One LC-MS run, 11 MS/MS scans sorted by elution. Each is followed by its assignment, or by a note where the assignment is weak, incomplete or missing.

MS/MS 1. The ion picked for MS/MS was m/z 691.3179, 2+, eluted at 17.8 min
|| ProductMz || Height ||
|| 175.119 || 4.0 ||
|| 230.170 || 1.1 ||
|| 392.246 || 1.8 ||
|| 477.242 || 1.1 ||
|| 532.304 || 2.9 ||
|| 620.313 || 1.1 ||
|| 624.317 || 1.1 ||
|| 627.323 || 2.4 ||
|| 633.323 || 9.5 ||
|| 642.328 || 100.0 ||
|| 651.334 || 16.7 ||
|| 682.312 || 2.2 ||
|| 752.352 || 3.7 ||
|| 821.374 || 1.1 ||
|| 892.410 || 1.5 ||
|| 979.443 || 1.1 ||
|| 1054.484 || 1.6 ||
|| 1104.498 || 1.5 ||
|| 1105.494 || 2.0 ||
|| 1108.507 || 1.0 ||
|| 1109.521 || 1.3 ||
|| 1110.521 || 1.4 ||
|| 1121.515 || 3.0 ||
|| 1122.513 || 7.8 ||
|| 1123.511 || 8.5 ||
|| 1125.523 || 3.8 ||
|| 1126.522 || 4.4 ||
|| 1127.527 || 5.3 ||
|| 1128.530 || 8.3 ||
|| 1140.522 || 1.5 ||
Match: (tmtpro)-SAS(ph)SSTSSQR
Probability correct: 95%
Calculated mass: 1380.6207 Da
Error: +0.4 ppm
From protein: Oxysterol-binding protein-related protein 6 (OSBPL6, Q9BZF3)
Protein positions: 21-30
Peaks accounted for: y1 = 175.119, b1 = 392.246, y4 = 477.242, b3-H3PO4 = 532.304, precursor-H3PO4++ = 642.328, precursor-H2O++ = 682.312, y7 = 752.352, y8-H3PO4 = 821.374, y9-H3PO4 = 892.410, b9-H3PO4 = 1109.521, b9-H3PO4 M+1 = 1110.521

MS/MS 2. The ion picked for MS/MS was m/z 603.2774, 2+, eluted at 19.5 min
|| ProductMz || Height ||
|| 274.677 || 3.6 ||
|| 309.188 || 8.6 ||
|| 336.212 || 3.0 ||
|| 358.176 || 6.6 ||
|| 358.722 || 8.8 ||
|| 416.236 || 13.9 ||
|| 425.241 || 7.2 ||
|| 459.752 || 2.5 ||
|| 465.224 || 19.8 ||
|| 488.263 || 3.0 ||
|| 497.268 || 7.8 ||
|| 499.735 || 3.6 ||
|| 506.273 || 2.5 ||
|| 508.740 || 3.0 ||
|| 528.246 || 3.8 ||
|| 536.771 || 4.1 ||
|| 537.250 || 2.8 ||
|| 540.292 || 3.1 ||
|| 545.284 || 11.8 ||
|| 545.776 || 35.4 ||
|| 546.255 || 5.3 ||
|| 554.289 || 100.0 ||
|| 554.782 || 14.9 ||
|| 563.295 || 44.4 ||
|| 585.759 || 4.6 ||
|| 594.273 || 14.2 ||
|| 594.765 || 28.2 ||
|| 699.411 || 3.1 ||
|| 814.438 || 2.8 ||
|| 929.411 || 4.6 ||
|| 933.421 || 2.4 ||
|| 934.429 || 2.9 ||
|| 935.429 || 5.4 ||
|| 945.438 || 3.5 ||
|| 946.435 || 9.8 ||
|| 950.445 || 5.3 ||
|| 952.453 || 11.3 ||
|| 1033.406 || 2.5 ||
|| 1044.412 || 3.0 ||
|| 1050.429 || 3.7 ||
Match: (tmtpro)-SRS(ph)VDSGN
Probability correct: 80%
Not ruled out: (tmtpro)-S(ph)RSVDSGN (20%)
From protein: Serine/arginine-rich splicing factor 5 (SRSF5, Q13243)
Protein positions: 265-272
Peaks accounted for, taking the likeliest candidate: b4-H3PO4++ = 358.722, b5-H3PO4++ = 416.236, b6-H3PO4++ = 459.752, b5++ = 465.224, b7-H3PO4++ = 488.263, b6-H2O++ = 499.735, b6++ = 508.740, b7-H2O++ = 528.246, b7++ = 537.250, precursor-H3PO4++ = 554.289, precursor-H2O++ = 594.273, precursor-NH3++ = 594.765

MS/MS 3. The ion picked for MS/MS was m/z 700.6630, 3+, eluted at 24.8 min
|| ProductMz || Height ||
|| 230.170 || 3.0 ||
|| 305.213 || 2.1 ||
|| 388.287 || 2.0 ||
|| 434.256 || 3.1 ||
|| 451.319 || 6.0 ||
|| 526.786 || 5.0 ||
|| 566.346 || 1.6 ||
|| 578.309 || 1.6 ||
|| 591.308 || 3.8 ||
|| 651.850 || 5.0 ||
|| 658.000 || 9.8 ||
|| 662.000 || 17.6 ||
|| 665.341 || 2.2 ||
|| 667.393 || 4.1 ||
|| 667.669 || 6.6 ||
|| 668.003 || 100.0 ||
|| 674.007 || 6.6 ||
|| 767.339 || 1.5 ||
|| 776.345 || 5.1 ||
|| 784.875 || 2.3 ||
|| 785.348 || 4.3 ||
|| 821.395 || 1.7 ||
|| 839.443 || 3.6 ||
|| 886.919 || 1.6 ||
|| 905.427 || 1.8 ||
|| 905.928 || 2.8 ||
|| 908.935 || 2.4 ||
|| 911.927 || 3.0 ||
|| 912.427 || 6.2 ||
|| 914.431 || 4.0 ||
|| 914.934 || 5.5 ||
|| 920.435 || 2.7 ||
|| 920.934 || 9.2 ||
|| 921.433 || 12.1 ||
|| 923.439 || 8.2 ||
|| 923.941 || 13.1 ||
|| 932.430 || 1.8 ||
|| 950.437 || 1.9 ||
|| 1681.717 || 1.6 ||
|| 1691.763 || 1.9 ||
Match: (tmtpro)-EGSSS(ph)SEGRGDTDK(tmtpro)
Probability correct: 50%
Not ruled out: (tmtpro)-EGSSSS(ph)EGRGDTDK(tmtpro) (45%)
From protein: Splicing factor, arginine/serine-rich 19 (SCAF1, Q9H7N4)
Protein positions: 1193-1206
Peaks accounted for, taking the likeliest candidate: tag ion = 305.213, b1 = 434.256, y1 = 451.319, y7++ = 526.786, y2 = 566.346, b3 = 578.309, y8++ = 591.308, b4 = 665.341, y3 = 667.393, precursor-H3PO4+++ = 668.003, b13-H3PO4++ = 776.345, y13-H3PO4++ = 784.875, b6-H3PO4 = 821.395, y5 = 839.443, b7-H3PO4 = 950.437

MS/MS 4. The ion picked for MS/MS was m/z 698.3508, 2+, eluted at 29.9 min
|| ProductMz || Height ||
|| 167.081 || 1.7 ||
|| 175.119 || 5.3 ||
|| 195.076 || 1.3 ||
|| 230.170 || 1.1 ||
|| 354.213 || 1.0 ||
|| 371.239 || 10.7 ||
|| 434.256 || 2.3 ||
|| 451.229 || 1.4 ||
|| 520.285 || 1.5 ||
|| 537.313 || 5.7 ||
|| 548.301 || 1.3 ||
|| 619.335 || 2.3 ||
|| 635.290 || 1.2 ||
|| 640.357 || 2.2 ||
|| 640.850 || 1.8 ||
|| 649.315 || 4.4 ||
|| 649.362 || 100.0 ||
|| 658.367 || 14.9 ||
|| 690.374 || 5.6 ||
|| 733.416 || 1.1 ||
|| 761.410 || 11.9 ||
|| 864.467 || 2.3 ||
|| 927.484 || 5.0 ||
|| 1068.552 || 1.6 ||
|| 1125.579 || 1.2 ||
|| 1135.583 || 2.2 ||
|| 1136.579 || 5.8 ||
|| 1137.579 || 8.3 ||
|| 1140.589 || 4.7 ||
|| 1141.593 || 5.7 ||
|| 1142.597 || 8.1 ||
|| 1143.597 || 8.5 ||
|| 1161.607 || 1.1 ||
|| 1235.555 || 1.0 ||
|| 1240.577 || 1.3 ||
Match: (tmtpro)-ENAAAPS(ph)PVR
Probability correct: 99%
Calculated mass: 1394.6880 Da
Error: -0.7 ppm
From protein: Paralemmin-1 (PALM, O75781)
Protein positions: 110-119
Peaks accounted for: y1 = 175.119, y3-NH3 = 354.213, y3 = 371.239, b1 = 434.256, y5-H3PO4 = 537.313, b2 = 548.301, b3 = 619.335, y5 = 635.290, precursor-H3PO4++ = 649.362, b4 = 690.374, a5 = 733.416, b5 = 761.410, y9-H3PO4 = 864.467, b7-H3PO4 = 927.484

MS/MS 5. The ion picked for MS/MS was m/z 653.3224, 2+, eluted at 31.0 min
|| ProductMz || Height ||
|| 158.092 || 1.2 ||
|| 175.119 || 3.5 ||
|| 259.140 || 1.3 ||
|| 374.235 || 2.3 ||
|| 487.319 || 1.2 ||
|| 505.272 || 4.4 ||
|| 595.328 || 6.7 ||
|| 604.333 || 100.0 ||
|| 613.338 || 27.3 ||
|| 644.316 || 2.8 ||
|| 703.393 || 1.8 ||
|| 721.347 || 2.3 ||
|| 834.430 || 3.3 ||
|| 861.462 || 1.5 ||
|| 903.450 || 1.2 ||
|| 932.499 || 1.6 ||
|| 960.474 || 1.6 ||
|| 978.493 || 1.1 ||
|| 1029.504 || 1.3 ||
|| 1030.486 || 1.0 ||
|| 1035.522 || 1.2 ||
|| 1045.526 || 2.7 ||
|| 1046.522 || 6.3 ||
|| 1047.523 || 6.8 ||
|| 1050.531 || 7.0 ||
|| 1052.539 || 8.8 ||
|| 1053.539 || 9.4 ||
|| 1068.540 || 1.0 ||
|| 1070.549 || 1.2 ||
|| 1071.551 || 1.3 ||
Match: (tmtpro)-S(ph)LSESAATR
Probability correct: 99%
Calculated mass: 1304.6298 Da
Error: +0.3 ppm
From protein: Regulator of G-protein signaling 12 (RGS12, O14924)
Protein positions: 170-178
Peaks accounted for: y1-NH3 = 158.092, y1 = 175.119, y2-NH3 = 259.140, b2-H3PO4 = 487.319, y5 = 505.272, precursor-H3PO4++ = 604.333, precursor-H2O++ = 644.316, b4-H3PO4 = 703.393, y7 = 721.347, y8 = 834.430, b6-H3PO4 = 861.462, b7-H3PO4 = 932.499, b7 = 1030.486

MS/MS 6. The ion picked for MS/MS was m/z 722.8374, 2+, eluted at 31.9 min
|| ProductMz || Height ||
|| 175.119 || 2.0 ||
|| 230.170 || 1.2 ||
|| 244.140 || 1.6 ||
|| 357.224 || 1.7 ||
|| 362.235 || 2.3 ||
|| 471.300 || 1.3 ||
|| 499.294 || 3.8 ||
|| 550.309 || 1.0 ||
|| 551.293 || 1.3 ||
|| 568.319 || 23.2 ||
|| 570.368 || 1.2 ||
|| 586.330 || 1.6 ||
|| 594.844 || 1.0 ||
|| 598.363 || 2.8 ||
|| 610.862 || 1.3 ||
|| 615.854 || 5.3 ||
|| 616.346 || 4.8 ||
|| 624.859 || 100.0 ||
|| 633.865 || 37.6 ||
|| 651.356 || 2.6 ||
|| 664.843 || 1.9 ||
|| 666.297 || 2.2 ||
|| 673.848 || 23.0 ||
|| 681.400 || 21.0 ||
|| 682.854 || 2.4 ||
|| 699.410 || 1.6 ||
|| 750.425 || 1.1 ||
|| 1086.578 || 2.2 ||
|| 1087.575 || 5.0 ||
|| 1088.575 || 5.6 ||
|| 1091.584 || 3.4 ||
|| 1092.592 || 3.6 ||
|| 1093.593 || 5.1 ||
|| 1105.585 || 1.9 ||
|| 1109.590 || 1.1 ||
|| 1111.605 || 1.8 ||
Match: (tmtpro)-GHVT(ph)PNLS(ph)R
Probability correct: 99%
Calculated mass: 1443.6597 Da
Error: +0.4 ppm
From protein: Protein Aster-A (GRAMD1A, Q96CP6)
Protein positions: 274-282
Peaks accounted for: y1 = 175.119, y2-H3PO4 = 244.140, y3-H3PO4 = 357.224, b1 = 362.235, a2 = 471.300, b2 = 499.294, y5-H3PO4 = 568.319, a3 = 570.368, b3 = 598.363, y5 = 666.297, precursor-H3PO4++ = 673.848, b4-H3PO4 = 681.400

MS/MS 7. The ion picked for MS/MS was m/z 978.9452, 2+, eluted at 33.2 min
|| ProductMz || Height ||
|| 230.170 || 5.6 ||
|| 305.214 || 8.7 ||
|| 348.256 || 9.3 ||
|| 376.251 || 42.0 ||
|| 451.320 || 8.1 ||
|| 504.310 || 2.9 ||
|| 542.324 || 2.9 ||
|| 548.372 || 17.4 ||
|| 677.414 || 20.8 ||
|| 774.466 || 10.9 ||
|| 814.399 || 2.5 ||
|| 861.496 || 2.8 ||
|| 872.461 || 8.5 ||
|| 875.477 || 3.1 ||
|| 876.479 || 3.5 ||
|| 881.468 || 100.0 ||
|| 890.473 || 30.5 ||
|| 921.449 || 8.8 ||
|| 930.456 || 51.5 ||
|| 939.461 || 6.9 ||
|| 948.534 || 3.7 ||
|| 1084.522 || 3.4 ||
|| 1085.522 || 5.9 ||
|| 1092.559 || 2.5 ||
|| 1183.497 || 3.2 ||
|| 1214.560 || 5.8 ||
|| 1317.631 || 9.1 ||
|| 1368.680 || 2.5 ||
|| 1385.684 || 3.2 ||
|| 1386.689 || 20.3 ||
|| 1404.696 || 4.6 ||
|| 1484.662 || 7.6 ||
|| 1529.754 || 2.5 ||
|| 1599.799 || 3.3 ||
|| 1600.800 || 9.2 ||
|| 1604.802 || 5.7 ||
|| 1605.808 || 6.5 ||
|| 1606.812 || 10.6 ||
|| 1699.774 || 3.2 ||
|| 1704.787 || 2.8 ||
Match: (tmtpro)-APS(ph)QSES(ph)EPEK(tmtpro)
Probability correct: 65%
Not ruled out: (tmtpro)-APSQS(ph)ES(ph)EPEK(tmtpro) (15%); (tmtpro)-APS(ph)QS(ph)ESEPEK(tmtpro) (15%)
From protein: Multiple PDZ domain protein (MPDZ, O75970)
Protein positions: 1281-1291
Peaks accounted for, taking the likeliest candidate: tag ion = 305.214, a1 = 348.256, b1 = 376.251, y1 = 451.320, b3-H3PO4 = 542.324, y3 = 677.414, y5-H3PO4 = 875.477

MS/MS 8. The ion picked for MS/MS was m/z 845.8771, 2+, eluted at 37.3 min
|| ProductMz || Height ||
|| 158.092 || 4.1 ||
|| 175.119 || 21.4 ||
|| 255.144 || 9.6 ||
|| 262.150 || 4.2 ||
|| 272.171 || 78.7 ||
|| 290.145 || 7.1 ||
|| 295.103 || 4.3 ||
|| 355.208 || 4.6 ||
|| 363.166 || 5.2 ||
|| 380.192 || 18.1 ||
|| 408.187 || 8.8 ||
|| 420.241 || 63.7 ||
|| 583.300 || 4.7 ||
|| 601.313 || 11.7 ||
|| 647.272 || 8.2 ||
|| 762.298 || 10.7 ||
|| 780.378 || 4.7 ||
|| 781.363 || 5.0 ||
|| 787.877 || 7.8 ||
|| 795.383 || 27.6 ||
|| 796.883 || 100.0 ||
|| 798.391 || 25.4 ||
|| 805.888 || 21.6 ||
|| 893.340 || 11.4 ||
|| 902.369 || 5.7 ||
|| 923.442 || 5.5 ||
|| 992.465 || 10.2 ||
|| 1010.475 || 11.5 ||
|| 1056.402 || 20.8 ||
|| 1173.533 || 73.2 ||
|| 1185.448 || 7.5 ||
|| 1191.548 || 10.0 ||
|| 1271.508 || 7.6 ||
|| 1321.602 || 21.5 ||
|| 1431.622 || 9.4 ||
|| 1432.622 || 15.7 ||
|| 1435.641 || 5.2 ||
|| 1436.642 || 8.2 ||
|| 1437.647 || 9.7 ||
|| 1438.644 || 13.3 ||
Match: (tmtpro)-DPYDQSPMT(ph)PR
Probability correct: 95%
Calculated mass: 1689.7394 Da
Error: +0.1 ppm
From protein: Histone-lysine N-methyltransferase 2C (KMT2C, Q8NEZ4)
Protein positions: 2297-2307
Peaks accounted for: y1-NH3 = 158.092, y1 = 175.119, y2-NH3 = 255.144, y2 = 272.171, y3-H3PO4 = 355.208, b1 = 420.241, y5-H3PO4 = 583.300, b4 = 795.383, precursor-H3PO4++ = 796.883, y7-H3PO4 = 798.391, b5 = 923.442, b6-H2O = 992.465, b6 = 1010.475, y10-H3PO4 = 1173.533, y10 = 1271.508, b9-H3PO4 = 1321.602

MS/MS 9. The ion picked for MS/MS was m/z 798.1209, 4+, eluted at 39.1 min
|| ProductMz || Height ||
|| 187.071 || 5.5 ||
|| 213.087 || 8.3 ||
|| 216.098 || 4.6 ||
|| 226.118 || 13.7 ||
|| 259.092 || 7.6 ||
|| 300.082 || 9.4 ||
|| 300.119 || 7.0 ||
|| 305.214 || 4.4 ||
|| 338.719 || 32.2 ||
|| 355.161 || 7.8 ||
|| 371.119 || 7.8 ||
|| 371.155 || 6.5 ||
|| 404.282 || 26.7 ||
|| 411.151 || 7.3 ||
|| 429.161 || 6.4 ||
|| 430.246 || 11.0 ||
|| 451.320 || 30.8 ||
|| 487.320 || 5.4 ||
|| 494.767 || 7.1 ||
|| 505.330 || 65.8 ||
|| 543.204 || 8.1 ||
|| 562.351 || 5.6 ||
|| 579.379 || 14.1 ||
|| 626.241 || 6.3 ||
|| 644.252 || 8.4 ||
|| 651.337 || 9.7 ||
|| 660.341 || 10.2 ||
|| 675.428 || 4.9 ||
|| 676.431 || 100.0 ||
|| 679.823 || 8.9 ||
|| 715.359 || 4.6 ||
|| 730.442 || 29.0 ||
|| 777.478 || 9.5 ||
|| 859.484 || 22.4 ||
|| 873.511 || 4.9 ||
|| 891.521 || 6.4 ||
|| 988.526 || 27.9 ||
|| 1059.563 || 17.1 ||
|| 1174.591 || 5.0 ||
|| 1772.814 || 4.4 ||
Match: (tmtpro)-VTPQEEADS(ph)DVGEEPDSENTPQK(tmtpro)
Probability correct: 95%
Calculated mass: 3188.4531 Da
Error: +0.4 ppm
From protein: FYVE, RhoGEF and PH domain-containing protein 3 (FGD3, Q5JSP0)
Protein positions: 120-142
Peaks accounted for: internal AD = 187.071, internal PD = 213.087, internal NT = 216.098, internal PQ = 226.118, internal EE = 259.092, internal PDS = 300.119, tag ion = 305.214, y3++ = 338.719, internal PQE = 355.161, b1 = 404.282, internal EPDS = 429.161, y1 = 451.320, b2-H2O = 487.320, b2 = 505.330, internal PDSEN = 543.204, y2-NH3 = 562.351, y2 = 579.379, internal PDSENT = 644.252, y9-H2O++ = 651.337, y9++ = 660.341, y3 = 676.431, b4 = 730.442, y4 = 777.478, b5 = 859.484, y5-H2O = 873.511, y5 = 891.521, b6 = 988.526, b7 = 1059.563, b8 = 1174.591, b14-H3PO4 = 1772.814

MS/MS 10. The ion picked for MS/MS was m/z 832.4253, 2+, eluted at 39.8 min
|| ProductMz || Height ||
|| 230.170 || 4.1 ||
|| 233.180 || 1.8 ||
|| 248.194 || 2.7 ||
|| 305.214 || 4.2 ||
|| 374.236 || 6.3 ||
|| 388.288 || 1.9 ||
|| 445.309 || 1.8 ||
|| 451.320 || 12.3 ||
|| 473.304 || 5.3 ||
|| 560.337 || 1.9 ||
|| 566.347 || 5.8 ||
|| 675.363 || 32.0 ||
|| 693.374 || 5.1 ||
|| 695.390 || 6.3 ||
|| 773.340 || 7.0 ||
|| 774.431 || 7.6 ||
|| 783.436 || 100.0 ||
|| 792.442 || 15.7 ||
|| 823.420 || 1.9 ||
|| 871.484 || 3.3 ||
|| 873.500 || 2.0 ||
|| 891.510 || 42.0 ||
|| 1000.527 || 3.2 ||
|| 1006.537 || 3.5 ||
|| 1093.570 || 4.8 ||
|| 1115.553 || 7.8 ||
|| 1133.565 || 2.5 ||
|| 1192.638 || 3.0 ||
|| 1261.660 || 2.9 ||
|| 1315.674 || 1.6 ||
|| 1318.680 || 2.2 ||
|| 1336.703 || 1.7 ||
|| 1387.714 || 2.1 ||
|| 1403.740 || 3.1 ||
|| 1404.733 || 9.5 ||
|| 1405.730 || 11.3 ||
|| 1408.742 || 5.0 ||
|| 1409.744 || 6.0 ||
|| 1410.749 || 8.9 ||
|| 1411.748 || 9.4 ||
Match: (tmtpro)-S(ph)VSDPVEDK(tmtpro)
Probability correct: 99%
Calculated mass: 1662.8363 Da
Error: -0.1 ppm
From protein: Biorientation of chromosomes in cell division protein 1-like 1 (BOD1L1, Q8NFC6)
Protein positions: 2973-2981
Peaks accounted for: tag ion = 305.214, y1 = 451.320, b2-H3PO4 = 473.304, b3-H3PO4 = 560.337, y2 = 566.347, b4-H3PO4 = 675.363, y3 = 695.390, b4 = 773.340, precursor-H3PO4++ = 783.436, precursor-H2O++ = 823.420, b6-H3PO4 = 871.484, y5-H2O = 873.500, y5 = 891.510, b7-H3PO4 = 1000.527, y6 = 1006.537, y7 = 1093.570, b8-H3PO4 = 1115.553, y8 = 1192.638

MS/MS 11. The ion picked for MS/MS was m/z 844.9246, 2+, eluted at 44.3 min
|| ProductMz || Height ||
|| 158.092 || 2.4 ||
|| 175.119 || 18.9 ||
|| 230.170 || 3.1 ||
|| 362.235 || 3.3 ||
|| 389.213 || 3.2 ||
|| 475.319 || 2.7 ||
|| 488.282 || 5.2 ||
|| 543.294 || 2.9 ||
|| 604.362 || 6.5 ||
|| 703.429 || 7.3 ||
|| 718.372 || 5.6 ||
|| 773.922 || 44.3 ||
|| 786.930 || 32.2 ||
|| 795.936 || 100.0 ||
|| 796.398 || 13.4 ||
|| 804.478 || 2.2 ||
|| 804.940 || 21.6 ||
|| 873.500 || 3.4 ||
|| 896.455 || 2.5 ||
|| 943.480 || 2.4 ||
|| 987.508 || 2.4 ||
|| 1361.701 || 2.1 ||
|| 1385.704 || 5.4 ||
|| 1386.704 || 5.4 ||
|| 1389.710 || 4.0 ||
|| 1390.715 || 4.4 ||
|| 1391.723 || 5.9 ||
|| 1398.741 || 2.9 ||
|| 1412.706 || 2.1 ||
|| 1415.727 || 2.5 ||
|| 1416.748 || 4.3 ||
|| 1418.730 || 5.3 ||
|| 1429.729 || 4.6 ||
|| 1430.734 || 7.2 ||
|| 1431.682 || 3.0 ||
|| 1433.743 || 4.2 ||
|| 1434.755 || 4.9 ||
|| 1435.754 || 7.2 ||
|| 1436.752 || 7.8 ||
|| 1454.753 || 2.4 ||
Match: (tmtpro)-GLEVTS(ph)TEVVDR
Probability correct: 95%
Calculated mass: 1687.8354 Da
Error: -0.5 ppm
From protein: Rho guanine nucleotide exchange factor 40 (ARHGEF40, Q8TER5)
Protein positions: 1039-1050
Peaks accounted for: y1-NH3 = 158.092, y1 = 175.119, b1 = 362.235, y3 = 389.213, b2 = 475.319, y4 = 488.282, b3 = 604.362, b4 = 703.429, y6 = 718.372, precursor-H3PO4++ = 795.936, b5 = 804.478, b6-H3PO4 = 873.500, y9-H3PO4 = 987.508, b11-H3PO4 = 1416.748

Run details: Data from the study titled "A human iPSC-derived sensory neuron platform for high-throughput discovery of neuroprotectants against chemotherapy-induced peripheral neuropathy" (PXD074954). The analysed material came from Homo sapiens. The sample: run type: fraction series; extract: Fe-NTA phosphopeptide enrichment; fraction: 7. Enzyme used for proteolysis: trypsin. Which instrument and fragmentation? Orbitrap Ascend and HCD.